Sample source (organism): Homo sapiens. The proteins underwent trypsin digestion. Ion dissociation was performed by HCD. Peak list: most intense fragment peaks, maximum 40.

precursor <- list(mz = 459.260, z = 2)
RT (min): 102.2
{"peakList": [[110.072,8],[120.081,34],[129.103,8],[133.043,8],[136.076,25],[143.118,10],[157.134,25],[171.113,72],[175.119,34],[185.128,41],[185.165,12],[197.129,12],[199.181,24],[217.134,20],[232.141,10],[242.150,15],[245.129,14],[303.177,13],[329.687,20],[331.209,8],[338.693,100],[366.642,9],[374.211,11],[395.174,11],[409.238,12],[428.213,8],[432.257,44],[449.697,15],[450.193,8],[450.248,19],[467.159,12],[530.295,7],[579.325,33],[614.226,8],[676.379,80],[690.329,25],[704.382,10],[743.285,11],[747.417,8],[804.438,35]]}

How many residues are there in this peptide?
It contains 9 residues.

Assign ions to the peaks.
175.12 y1 +R
232.14 y2 +G
331.21 y3 +V
432.26 y4 +T
579.33 y5 +F
676.38 y6 +P
338.69 y6++
747.42 y7 +A
374.21 y7++
804.44 y8 +G
171.11 b2 +LG
242.15 b3 +A
329.69 y6-H2O++
143.12 a2
217.13 PF-CO internal
245.13 PF internal
120.08 F immonium

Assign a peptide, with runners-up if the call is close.
#1 LGAPFTVGR (confidence 0.90)

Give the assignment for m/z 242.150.
mz=242.150; ion=b3; description=the first 3 residues (LGA), charge 1+